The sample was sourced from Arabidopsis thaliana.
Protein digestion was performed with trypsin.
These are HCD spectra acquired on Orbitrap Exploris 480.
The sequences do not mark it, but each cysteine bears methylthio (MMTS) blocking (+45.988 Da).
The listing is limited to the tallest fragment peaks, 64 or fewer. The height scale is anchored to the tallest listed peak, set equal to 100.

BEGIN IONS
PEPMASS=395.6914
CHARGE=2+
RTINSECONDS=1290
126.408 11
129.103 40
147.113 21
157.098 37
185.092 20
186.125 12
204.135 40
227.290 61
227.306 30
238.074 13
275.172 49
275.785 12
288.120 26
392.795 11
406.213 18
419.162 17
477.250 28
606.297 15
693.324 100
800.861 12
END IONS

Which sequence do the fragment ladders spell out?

The precursor has m/z 395.6914 and charge 2+, which gives a neutral mass of 789.368 Da.

y ladder from the C-terminus, baseline water + proton = 19.018:
y1 147.113: +128.095 = K
y2 204.135: +57.022 = G
y3 275.172: +71.037 = A
y4 406.213: +131.041 = M
y5 477.250: +71.037 = A
y6 606.297: +129.047 = E
y7 693.324: +87.027 = S
Interval from the last y ion to the full peptide (MH+): 97.05 = P

We match the spectrum to PSEAMAGK, calculated mass 789.369 Da.

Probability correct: 98%
Peaks accounted for: 693.324 y7, 275.172 y3, 204.135 y2, 129.103 y1-H2O, 157.098 a2, 477.250 y5, 288.120 internal-SEA, 147.113 y1, 185.092 b2, 406.213 y4, 419.162 internal-SEAM, 606.297 y6, 186.125 y2-H2O